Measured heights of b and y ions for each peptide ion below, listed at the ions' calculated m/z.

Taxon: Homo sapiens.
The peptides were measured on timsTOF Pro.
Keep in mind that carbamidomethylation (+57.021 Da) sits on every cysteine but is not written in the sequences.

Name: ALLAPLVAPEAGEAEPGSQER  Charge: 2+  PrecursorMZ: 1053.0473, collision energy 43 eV
- (579.386,1000) b6
- (749.492,900) b8
- (673.326,685) y6
- (369.250,550) b4
- (298.213,525) b3
- (678.455,505) b7
- (1059.470,435) y10
- (1356.603,425) y13
- (1130.507,395) y11
- (1002.449,350) y9
- (1103.646,350) b12
- (846.545,290) b9
- (802.369,270) y7
- (1303.726,270) b14
- (1427.640,250) y14
- (466.302,235) b5
- (975.587,220) b10
- (873.406,190) y8
- (1526.708,165) y15

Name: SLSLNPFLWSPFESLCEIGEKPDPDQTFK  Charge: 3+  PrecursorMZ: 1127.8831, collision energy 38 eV
- (401.239,1000) b4
- (872.488,946) b8
- (515.282,757) b5
- (1162.541,748) y20++
- (1255.581,604) y21++
- (1385.657,594) y23++
- (1434.183,567) y24++
- (735.367,477) y6
- (759.404,369) b7
- (947.447,297) y8
- (1058.567,99) b9

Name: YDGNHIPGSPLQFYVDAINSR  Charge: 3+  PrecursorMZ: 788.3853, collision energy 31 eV
- (675.342,1000) y6
- (774.410,882) y7
- (937.474,570) y8
- (640.307,489) b12++
- (844.907,485) b15++
- (713.841,474) b13++
- (489.278,457) y4
- (795.373,423) b14++
- (941.411,417) b9
- (519.736,356) b10++
- (606.804,324) y10++
- (469.241,307) y8++
- (576.278,305) b11++
- (560.315,238) y5
- (937.939,232) b17++
- (542.775,227) y9++
- (387.709,219) y7++
- (663.346,216) y11++
- (797.358,216) b7
- (832.426,216) y15++
- (1084.542,215) y9
- (376.194,199) y3
- (1151.548,181) b11
- (700.305,179) b6
- (294.114,166) b5++
- (902.420,164) b16++
- (471.209,156) b9++
- (1426.675,155) b13
- (587.221,150) b5
- (1095.019,130) b20++
- (755.388,121) y13++
- (888.968,112) y16++
- (336.119,106) b3
- (1043.029,104) y19++
- (279.098,103) b2
- (450.162,95) b4
- (994.481,95) b18++
- (1051.503,80) b19++
- (1279.607,78) b12
- (1422.738,77) y12
- (711.872,75) y12++
- (1212.601,66) y10
- (854.379,58) b8
- (957.497,51) y17++
- (1325.685,31) y11

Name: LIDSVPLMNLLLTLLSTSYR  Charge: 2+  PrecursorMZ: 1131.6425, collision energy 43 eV
- (528.303,1000) b5
- (625.356,456) b6
- (940.510,447) y8
- (839.462,427) y7
- (1322.775,204) b12

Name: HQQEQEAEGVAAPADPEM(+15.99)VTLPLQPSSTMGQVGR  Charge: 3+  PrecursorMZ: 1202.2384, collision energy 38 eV
- (679.348,1000) y13++
- (639.789,837) b12++
- (786.414,797) y15++
- (647.329,683) y6
- (1199.591,659) y23++
- (1164.072,593) y22++
- (1278.571,545) b12
- (851.364,521) b7
- (232.140,496) y2
- (1124.513,415) b21++
- (1207.534,179) b11
- (1357.689,73) y13

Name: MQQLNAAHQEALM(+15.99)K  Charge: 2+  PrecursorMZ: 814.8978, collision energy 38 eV
- (388.165,1000) b3
- (260.106,986) b2
- (407.232,986) y3
- (615.292,885) b5
- (501.249,712) b4
- (294.148,590) y2
- (735.371,561) y6
- (478.269,410) y4
- (686.329,345) b6
- (757.366,338) b7
- (1241.631,338) y11
- (1014.504,302) y9
- (1128.547,295) y10
- (607.312,216) y5

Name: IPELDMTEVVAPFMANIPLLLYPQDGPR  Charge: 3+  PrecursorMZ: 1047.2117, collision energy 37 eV
- (1127.565,1000) b10
- (669.331,907) y6
- (832.395,864) y7
- (929.428,720) b8
- (634.854,559) y11++
- (1268.700,525) y11
- (945.479,347) y8
- (1198.602,347) b11
- (1058.563,246) y9

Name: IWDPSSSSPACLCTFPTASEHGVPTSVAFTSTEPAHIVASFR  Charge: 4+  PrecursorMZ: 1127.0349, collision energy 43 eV
- (773.346,1000) b7
- (579.325,819) y5
- (415.198,812) b3
- (599.282,792) b5
- (1301.583,591) b12
- (1126.600,295) y10
- (997.558,168) y9

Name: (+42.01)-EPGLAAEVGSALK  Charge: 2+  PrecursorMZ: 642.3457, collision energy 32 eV
- (809.404,1000) b8
- (710.336,830) b7
- (475.287,629) y5
- (574.356,465) y6
- (866.425,376) b9
- (1137.579,365) b12

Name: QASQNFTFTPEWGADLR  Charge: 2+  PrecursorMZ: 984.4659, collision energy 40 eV
- (943.463,1000) y8
- (529.237,834) b5
- (1025.469,669) b9
- (1251.564,622) b11
- (288.203,583) y2
- (403.230,583) y3
- (1292.627,536) y11
- (717.368,527) y6
- (676.305,520) b6
- (1191.579,417) y10
- (1044.511,276) y9
- (924.421,228) b8
- (777.353,79) b7

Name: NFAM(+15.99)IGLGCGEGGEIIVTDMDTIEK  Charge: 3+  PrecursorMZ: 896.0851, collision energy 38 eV
- (476.718,1000) y8++
- (1051.498,959) y9
- (732.369,814) y13++
- (582.794,782) y10++
- (820.402,758) b8
- (851.382,709) y7
- (736.355,702) y6
- (480.191,677) b4
- (1037.454,653) b10
- (276.155,637) y2
- (952.429,589) y8
- (1164.582,573) y10
- (763.381,548) b7
- (933.927,548) y17++
- (333.156,476) b3
- (490.287,395) y4
- (605.314,395) y5
- (650.297,379) b6
- (1280.540,314) b13
- (1166.497,218) b11
- (593.275,89) b5

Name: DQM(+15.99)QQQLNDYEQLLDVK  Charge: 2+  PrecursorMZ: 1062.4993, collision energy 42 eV
- (587.376,1000) y5
- (474.292,834) y4
- (361.208,781) y3
- (246.181,611) y2
- (775.304,467) b6
- (391.128,438) b3
- (519.187,426) b4
- (844.477,384) y7
- (244.093,380) b2
- (888.388,364) b7
- (715.435,314) y6
- (1007.541,277) y8
- (1122.568,260) y9
- (647.245,244) b5
- (1280.521,203) b10
- (1002.431,165) b8
- (1477.753,153) y12
- (1236.611,149) y10
- (1349.695,74) y11
- (1537.622,37) b12

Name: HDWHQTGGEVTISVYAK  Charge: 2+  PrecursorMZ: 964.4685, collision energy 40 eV
- (862.359,1000) b7
- (381.213,945) y3
- (805.338,791) b6
- (439.172,615) b3
- (704.290,539) b5
- (567.314,461) y5
- (1224.647,319) y12
- (576.231,286) b4